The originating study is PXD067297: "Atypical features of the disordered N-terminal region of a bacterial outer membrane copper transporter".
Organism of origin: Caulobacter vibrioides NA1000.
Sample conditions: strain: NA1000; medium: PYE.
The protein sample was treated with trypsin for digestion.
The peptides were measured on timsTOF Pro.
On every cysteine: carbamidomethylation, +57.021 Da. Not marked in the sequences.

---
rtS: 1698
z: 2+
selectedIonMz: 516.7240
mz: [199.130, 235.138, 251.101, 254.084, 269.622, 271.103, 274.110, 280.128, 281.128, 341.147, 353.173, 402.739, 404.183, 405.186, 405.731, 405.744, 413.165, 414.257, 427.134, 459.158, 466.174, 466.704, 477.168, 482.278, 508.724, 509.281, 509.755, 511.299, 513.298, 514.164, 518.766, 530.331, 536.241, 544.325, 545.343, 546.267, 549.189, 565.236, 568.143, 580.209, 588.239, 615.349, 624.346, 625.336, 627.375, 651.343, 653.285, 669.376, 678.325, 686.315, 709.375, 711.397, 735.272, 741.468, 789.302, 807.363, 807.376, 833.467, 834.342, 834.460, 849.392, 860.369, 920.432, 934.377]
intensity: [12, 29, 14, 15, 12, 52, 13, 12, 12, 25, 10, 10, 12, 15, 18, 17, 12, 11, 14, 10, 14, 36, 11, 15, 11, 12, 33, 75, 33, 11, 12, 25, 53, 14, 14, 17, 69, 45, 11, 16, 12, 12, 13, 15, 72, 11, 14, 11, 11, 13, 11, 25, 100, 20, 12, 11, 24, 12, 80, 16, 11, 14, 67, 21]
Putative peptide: TPVWDYDH (0.95)
Precursor mass error: -1.4 ppm; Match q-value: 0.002; Source protein: Cytochrome c2 (CCNA_03030, A0A0H3CC26); Location: 126-133; Species: Caulobacter vibrioides; Measured neutral mass: 1031.433 Da; Cleavage: one end was not made by the enzyme; Residues whose order the peaks leave open: T1-P2, D5-Y6, D7-H8
Annotated peaks:
y2 271.103
y4 549.189
y5 735.272
y6 834.342